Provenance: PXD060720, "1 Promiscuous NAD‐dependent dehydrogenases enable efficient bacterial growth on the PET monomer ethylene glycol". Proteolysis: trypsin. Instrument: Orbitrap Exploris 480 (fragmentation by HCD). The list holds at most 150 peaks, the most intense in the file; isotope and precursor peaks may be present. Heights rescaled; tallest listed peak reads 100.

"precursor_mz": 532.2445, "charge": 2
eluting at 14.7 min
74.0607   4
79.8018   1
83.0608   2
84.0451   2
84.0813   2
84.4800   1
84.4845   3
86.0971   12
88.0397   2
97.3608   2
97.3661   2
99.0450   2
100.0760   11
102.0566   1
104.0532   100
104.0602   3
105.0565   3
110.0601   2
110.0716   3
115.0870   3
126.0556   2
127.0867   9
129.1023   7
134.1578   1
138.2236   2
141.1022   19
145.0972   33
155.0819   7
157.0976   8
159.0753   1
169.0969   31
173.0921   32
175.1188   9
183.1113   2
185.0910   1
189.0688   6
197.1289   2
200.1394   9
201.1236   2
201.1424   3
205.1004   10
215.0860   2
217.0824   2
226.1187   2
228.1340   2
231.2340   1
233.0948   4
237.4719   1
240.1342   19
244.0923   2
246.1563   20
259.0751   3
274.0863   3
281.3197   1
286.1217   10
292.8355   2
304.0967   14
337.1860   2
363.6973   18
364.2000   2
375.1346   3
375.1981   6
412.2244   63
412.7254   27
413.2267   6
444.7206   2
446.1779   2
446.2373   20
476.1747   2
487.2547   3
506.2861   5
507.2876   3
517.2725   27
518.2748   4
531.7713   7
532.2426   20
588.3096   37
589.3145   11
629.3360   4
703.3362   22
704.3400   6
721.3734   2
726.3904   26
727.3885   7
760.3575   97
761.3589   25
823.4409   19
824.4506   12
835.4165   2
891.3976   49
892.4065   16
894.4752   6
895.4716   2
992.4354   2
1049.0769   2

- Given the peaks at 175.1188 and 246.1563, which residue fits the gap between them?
  Taking the difference yields 71.0375, in agreement with alanine (A), residue mass 71.0371.

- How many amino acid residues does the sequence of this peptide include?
  11 residues in total.

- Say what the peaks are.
  74.0607 [imm. T]; 84.0451 [imm. E-H2O]; 88.0397 [imm. D]; 104.0532 [imm. M]; 105.0565 [imm. M 13C]; 145.0972 [a2]; 155.0819 [b2-H2O]; 173.0921 [b2]; 175.1188 [y1]; 189.0688 [internal MG]; 205.1004 [internal TM-CO]; 215.0860 [internal TM-H2O]; 233.0948 [internal TM]; 244.0923 [internal GDA]; 246.1563 [y2]; 286.1217 [b3-H2O]; 304.0967 [internal MGD]; 375.1346 [internal MGDA]; 375.1981 [y3]; 446.2373 [y4]; 517.2725 [y5]; 518.2748 [y5 13C]; 532.2426 [parent++]; 588.3096 [y6]; 589.3145 [y6 13C]; 703.3362 [y7]; 704.3400 [y7 13C]; 760.3575 [y8]; 761.3589 [y8 13C]; 891.3976 [y9]; 892.4065 [y9 13C]

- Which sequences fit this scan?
  ATMGDAAAEAR (0.99)

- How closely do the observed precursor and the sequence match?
  Compared with the calculated m/z (532.2455), the error amounts to -1.8 ppm.

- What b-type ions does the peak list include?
  b2.

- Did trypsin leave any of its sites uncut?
  Zero missed sites.